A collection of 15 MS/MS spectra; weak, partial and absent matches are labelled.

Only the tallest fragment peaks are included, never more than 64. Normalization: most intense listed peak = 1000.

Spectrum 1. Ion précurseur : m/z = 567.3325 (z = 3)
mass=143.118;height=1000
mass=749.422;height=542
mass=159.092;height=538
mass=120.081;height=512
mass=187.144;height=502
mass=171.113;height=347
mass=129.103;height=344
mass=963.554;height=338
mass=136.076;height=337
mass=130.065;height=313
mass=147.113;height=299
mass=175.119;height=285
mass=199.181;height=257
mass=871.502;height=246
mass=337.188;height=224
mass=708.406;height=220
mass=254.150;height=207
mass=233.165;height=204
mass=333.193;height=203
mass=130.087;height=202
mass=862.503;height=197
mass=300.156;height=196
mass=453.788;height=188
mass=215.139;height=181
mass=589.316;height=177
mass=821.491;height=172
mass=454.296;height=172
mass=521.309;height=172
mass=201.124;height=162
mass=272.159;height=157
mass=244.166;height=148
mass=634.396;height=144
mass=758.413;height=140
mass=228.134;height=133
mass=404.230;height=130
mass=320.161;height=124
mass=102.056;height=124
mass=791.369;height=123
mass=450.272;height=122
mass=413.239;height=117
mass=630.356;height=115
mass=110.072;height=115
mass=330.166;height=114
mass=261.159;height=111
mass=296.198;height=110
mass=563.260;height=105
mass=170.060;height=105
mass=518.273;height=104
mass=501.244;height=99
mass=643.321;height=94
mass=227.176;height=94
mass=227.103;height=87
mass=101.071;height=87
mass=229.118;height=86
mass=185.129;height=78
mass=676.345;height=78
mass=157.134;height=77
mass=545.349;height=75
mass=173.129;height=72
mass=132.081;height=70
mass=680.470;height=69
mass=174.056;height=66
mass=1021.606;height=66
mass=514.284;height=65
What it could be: not identified

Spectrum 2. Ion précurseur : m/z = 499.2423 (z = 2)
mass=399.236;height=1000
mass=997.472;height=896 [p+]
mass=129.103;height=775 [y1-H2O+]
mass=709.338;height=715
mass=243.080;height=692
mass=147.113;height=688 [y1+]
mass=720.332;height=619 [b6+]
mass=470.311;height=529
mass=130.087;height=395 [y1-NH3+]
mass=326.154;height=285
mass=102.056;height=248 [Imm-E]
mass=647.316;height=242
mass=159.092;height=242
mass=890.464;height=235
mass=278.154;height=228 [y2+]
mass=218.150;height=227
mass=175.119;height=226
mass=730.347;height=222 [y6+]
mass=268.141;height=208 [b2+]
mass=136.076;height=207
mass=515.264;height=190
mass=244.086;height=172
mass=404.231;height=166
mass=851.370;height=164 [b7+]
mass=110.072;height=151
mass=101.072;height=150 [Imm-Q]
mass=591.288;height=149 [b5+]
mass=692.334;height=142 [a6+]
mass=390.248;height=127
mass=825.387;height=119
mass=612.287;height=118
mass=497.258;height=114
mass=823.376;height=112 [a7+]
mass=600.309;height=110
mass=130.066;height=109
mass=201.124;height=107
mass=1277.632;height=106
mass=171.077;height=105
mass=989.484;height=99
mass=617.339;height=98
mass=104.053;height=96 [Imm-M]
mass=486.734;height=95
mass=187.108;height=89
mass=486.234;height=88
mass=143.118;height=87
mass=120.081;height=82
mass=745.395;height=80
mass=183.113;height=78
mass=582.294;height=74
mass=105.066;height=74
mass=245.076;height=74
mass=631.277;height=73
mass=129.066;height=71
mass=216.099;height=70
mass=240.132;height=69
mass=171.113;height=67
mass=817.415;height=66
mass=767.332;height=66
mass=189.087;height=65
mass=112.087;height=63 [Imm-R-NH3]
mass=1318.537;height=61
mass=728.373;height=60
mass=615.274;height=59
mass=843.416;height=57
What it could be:
1. (-17.03)-QRPPEEMK | 0.60

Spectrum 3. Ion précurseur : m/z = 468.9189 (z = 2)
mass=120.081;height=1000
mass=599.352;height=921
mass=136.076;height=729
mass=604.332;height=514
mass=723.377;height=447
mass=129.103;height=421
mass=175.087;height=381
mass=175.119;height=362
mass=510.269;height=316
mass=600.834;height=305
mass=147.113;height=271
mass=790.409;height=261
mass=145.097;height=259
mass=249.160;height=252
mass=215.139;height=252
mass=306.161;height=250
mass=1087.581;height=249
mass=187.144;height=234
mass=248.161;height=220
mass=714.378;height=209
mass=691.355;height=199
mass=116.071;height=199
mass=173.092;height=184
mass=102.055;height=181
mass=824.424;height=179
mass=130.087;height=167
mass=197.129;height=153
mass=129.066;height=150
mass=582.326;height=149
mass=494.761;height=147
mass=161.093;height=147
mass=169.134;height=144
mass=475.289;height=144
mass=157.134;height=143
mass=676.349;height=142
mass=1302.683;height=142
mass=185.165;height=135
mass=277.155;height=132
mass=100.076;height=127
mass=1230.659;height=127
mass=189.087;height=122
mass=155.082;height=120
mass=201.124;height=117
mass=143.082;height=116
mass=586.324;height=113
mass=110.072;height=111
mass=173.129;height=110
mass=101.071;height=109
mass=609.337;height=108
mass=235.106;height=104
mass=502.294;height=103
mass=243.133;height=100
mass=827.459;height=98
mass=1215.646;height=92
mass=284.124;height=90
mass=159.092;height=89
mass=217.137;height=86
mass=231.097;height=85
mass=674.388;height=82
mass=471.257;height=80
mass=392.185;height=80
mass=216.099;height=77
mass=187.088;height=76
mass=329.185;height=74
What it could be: unidentified

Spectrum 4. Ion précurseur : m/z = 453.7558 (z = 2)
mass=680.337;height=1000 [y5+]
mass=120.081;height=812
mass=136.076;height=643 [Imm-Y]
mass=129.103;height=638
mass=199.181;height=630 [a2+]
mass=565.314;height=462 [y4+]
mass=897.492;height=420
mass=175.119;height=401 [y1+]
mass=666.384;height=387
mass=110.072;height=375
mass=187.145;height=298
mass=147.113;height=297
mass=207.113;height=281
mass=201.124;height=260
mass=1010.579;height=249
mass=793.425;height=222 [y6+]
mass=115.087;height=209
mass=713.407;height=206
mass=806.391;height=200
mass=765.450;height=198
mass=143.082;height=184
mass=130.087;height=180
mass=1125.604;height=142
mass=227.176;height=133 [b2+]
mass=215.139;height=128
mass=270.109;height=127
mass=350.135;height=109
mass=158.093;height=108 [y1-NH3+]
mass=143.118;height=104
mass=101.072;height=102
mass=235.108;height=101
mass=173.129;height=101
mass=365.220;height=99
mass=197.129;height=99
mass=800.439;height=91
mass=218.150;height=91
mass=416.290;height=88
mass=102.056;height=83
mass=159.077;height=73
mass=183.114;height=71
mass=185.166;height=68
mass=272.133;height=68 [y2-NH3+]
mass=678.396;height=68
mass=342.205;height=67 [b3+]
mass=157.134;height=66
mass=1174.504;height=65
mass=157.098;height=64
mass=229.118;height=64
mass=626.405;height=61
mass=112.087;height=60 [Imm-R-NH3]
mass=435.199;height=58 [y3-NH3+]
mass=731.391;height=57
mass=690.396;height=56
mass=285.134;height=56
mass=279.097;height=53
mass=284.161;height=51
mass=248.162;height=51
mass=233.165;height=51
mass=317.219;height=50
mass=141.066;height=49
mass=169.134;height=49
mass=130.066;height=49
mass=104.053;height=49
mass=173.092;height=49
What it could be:
1. LLDLYNR | 0.50

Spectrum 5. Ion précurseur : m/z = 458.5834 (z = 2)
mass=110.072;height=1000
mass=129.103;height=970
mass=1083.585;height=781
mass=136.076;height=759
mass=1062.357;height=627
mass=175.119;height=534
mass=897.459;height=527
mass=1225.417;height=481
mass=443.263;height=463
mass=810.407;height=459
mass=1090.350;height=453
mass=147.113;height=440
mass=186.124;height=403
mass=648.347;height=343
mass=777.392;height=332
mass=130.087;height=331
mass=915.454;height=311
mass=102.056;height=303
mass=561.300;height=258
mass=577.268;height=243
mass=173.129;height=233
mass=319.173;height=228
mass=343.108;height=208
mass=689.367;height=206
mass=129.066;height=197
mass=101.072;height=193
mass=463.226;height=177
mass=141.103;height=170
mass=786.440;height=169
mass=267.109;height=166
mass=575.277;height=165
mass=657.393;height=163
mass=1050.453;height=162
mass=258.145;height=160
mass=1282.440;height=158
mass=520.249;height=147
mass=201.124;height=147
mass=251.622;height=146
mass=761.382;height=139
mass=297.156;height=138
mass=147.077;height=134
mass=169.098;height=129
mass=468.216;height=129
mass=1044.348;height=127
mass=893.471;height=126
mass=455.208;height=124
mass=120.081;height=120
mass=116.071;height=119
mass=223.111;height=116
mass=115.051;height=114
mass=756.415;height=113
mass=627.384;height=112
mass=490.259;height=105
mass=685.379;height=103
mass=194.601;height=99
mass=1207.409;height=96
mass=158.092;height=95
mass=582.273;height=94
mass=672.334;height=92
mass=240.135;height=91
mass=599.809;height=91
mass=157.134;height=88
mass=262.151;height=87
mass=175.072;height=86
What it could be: unknown

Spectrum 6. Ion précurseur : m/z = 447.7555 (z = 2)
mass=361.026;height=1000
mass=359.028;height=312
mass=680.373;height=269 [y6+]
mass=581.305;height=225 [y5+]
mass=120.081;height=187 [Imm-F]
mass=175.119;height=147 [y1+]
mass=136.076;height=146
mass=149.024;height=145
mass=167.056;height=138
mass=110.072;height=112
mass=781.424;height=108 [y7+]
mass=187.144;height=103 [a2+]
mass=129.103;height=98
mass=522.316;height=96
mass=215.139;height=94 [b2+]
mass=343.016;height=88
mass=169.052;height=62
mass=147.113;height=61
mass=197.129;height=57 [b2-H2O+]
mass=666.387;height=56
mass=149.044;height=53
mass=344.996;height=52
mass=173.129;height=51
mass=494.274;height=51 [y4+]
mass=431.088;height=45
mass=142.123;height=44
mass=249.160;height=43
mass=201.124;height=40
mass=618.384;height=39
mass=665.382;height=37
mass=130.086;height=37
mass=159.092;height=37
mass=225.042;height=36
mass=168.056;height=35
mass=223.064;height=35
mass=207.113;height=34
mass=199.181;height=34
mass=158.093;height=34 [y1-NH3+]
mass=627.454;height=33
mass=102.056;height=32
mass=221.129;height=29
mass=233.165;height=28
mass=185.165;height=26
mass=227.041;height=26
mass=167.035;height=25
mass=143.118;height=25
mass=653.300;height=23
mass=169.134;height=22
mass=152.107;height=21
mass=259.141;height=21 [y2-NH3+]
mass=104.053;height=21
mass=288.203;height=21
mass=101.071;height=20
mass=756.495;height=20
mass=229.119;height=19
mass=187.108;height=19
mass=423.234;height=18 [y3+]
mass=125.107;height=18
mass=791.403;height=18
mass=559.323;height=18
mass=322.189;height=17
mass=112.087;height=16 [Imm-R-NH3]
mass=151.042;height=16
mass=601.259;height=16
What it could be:
1. LTVSAFTR | 0.98
Monoisotopic mass: 893.4971 Da | Taxon: Trypanosoma brucei

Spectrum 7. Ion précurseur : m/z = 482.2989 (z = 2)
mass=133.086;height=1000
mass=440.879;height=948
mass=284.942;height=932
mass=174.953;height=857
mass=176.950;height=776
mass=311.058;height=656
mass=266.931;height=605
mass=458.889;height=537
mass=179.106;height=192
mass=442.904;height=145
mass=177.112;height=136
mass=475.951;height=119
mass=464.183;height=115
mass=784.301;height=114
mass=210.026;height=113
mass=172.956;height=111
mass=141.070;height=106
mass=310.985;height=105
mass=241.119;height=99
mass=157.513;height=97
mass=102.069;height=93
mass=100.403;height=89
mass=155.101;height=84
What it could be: no reliable match

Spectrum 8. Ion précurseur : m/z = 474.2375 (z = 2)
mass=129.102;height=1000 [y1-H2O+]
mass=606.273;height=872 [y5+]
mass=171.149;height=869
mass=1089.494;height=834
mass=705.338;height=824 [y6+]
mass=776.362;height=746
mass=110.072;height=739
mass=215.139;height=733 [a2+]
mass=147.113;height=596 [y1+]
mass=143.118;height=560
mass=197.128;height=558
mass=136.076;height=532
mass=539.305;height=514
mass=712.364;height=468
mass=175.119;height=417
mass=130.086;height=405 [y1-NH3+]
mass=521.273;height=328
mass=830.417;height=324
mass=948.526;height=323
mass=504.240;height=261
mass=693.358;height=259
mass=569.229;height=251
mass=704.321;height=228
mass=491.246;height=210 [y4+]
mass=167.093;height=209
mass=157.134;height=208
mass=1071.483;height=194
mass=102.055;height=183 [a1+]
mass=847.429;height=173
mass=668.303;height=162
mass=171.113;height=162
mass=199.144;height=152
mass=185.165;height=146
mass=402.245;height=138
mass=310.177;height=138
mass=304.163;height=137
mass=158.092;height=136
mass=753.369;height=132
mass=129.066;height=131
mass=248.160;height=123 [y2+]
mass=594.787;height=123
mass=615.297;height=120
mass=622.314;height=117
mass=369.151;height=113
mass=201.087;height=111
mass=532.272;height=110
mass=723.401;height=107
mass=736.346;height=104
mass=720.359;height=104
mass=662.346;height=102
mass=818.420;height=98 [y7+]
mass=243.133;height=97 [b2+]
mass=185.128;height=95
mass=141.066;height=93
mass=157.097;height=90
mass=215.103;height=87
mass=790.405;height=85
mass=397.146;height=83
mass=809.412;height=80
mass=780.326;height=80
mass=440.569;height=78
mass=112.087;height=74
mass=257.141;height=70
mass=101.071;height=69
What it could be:
1. EIVDENTK | 0.95
Monoisotopic mass: 946.4607 Da | Taxon: Trypanosoma brucei

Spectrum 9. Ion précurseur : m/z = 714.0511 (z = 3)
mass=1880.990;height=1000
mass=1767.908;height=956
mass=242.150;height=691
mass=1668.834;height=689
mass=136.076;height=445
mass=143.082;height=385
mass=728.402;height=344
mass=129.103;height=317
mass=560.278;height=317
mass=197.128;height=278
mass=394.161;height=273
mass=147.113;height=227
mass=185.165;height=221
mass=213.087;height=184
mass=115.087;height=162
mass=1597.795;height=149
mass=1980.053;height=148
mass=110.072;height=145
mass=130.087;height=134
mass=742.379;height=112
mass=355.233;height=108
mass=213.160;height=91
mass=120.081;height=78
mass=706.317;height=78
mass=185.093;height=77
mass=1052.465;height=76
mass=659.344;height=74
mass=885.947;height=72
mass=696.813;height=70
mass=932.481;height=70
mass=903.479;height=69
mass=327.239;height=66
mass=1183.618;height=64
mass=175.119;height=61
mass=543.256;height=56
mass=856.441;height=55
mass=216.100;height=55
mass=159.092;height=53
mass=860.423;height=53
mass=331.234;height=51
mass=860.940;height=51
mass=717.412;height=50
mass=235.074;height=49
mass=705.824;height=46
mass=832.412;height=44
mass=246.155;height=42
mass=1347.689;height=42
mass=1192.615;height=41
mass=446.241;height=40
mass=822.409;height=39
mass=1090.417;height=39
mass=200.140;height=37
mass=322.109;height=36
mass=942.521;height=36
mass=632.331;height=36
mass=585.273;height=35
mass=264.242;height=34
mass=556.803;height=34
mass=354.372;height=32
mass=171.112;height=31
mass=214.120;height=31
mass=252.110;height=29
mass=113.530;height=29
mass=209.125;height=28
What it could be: unidentified

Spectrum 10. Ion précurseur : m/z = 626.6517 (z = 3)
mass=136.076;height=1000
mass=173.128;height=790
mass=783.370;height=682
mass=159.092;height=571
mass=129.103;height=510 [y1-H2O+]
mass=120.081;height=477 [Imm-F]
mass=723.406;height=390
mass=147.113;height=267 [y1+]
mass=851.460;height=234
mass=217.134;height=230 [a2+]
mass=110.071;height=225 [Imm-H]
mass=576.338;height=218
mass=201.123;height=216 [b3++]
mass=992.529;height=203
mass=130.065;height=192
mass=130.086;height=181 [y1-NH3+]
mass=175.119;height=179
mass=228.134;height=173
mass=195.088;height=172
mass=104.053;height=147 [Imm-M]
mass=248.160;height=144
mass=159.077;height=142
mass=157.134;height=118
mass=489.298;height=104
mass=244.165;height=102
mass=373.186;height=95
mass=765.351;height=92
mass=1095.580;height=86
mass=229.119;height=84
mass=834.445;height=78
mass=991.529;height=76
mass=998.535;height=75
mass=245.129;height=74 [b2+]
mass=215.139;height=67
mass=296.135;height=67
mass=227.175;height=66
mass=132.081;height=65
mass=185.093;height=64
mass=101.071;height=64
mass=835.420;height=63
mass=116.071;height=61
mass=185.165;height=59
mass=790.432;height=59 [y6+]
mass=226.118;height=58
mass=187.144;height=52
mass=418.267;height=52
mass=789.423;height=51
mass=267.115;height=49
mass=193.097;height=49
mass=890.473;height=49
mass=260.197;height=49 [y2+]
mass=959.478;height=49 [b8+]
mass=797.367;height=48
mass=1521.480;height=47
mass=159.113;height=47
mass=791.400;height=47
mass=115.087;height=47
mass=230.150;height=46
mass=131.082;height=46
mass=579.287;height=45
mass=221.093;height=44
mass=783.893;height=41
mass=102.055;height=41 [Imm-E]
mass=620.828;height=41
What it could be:
1. LMRERGTDEM(+15.99)FHVLK | 0.65

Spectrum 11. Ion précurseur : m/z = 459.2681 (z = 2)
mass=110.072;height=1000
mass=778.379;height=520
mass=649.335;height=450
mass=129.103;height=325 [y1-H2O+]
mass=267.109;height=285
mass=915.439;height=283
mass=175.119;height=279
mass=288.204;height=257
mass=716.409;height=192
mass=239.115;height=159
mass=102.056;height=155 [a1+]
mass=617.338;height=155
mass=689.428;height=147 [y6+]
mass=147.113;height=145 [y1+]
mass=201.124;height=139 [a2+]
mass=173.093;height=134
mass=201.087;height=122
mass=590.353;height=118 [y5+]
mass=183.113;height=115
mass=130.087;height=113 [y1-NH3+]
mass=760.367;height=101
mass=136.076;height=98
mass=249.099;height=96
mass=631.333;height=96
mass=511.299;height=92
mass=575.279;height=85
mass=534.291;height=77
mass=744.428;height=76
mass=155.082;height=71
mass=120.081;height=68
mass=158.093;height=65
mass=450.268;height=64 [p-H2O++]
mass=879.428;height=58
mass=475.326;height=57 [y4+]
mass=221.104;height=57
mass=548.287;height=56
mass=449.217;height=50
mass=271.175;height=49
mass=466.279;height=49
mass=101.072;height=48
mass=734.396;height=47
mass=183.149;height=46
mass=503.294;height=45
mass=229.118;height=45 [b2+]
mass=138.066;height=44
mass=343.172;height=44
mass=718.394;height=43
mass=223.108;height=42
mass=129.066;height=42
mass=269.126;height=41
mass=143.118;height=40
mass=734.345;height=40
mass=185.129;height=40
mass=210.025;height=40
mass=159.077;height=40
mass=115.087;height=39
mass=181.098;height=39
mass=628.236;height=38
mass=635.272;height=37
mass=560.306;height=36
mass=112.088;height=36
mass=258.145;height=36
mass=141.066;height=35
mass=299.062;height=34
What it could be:
1. EVVDSLKK | 0.75

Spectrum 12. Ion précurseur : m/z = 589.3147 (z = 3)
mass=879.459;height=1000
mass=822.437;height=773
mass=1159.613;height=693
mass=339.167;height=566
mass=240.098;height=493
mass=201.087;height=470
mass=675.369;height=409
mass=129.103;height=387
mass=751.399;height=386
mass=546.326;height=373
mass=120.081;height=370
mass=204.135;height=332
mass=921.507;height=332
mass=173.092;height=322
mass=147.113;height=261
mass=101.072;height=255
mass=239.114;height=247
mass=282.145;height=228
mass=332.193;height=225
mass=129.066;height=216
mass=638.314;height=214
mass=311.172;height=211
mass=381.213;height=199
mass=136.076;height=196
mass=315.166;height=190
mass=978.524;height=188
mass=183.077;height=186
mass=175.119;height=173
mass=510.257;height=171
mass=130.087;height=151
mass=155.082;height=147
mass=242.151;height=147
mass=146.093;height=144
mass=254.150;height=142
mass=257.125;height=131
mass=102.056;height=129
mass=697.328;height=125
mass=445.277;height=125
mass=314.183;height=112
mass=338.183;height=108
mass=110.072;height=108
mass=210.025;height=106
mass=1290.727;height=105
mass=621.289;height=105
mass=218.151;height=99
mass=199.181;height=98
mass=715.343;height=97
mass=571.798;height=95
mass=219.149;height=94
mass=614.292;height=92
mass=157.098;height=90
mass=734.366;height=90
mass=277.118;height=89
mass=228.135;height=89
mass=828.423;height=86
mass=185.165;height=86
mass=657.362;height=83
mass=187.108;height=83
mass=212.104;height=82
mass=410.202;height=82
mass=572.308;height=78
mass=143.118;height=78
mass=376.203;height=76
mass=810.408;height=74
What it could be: unidentified

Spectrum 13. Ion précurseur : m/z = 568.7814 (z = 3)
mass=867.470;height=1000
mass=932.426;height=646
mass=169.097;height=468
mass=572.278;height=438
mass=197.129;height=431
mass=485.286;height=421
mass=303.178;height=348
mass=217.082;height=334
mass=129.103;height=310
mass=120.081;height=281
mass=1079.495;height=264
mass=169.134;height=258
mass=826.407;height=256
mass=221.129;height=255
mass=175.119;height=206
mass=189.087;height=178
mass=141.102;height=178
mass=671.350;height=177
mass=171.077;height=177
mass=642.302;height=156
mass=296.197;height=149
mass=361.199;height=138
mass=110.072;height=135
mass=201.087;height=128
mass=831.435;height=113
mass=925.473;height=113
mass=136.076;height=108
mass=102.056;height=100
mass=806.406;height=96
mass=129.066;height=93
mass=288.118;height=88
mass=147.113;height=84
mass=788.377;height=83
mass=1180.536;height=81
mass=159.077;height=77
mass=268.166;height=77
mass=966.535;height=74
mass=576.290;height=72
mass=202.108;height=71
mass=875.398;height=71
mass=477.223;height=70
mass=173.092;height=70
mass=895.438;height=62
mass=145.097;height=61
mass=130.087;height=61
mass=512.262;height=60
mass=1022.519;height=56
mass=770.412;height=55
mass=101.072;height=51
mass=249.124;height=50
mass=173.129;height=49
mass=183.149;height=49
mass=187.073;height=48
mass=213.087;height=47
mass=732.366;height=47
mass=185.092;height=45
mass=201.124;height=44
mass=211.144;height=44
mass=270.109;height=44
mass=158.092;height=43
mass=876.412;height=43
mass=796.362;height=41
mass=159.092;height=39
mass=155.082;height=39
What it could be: not identified

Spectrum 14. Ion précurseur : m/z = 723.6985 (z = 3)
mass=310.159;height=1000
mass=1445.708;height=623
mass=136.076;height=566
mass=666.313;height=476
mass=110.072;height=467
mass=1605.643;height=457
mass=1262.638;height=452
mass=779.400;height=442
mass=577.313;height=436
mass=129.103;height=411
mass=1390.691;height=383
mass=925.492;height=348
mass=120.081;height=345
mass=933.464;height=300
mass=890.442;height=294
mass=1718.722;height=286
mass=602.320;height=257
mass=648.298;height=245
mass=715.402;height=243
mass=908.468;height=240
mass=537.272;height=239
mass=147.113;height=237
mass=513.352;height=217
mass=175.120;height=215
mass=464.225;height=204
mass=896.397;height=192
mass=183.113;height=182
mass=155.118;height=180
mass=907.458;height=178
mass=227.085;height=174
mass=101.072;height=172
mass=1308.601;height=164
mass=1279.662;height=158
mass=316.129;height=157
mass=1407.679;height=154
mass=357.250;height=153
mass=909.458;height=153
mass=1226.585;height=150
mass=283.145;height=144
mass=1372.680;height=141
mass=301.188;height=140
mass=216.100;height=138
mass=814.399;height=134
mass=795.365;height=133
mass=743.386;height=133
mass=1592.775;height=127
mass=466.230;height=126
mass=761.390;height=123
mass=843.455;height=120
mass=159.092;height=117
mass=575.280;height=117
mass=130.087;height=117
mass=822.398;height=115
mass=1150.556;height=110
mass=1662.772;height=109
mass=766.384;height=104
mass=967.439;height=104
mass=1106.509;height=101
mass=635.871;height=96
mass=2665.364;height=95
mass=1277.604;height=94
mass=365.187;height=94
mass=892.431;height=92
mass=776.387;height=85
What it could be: not identified

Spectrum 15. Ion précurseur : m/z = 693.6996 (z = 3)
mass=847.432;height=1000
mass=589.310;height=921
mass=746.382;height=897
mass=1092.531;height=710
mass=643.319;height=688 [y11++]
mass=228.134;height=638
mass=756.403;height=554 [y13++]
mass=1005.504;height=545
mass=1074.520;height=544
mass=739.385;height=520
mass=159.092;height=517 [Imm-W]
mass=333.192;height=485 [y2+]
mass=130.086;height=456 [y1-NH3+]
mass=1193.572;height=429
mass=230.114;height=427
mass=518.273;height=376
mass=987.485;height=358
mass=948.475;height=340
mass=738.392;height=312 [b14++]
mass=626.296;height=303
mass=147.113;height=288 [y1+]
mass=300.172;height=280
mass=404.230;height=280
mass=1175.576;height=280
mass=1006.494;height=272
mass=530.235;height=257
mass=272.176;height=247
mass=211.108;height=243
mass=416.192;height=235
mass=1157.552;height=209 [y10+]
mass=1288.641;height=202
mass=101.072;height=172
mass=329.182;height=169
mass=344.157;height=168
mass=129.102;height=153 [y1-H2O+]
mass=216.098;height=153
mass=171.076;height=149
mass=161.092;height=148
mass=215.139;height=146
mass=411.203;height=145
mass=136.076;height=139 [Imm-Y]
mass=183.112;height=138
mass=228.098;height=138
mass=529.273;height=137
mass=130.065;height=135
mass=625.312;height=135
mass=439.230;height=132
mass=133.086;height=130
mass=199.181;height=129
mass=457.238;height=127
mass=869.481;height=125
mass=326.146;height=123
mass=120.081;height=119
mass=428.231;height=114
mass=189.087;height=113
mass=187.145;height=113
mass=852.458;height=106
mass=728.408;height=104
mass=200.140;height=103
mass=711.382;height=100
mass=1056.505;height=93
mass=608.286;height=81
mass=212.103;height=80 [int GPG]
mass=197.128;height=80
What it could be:
1. DGPGKIILKDGSMYIGTWK | 0.60

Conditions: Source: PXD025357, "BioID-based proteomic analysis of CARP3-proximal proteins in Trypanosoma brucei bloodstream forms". Sample: Trypanosoma brucei. BioID streptavidin enrichment; short SDS-PAGE single band, reduction, alkylation, in-gel trypsin digest; nanoLC C18 108 min gradient on Q Exactive, positive mode, top-12 data-dependent HCD. Protease for the digest: trypsin. The instrument used was Q Exactive. The peak lists were processed by MaxQuant, which moves fragments of known charge to their 1+ m/z.